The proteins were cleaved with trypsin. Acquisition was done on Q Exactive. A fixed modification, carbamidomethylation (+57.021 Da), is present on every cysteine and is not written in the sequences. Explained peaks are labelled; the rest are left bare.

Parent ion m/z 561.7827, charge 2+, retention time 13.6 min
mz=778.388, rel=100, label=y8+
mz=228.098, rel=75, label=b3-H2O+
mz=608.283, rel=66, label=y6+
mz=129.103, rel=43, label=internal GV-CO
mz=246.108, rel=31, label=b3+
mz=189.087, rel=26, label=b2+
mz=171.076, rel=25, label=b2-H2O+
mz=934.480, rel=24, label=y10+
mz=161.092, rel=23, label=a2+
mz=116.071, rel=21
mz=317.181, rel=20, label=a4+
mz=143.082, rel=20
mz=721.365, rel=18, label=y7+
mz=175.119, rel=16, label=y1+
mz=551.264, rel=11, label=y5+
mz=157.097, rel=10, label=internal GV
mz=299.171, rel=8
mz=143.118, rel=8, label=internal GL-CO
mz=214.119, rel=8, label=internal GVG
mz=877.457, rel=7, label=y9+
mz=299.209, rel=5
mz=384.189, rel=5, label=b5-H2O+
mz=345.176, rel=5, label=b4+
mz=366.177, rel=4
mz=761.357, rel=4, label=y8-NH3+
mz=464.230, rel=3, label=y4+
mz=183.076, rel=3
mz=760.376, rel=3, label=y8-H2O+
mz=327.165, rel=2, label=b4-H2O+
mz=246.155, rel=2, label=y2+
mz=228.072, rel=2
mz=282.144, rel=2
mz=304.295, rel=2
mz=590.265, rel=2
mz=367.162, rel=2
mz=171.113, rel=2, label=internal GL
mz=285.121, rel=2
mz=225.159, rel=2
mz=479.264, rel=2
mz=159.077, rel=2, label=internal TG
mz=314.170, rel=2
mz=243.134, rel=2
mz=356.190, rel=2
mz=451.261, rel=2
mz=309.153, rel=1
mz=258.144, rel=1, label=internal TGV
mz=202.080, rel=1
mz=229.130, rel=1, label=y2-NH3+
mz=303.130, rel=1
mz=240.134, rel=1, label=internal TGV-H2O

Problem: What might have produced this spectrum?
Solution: STGVGLGSSMAR 99%

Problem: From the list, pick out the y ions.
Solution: y1, y2, y4, y5, y6, y7, y8, y9 and y10.

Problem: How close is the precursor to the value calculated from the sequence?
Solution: The m/z should be 561.7822 in theory, so the error is +0.8 ppm.

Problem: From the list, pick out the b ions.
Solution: b2, b3 and b4.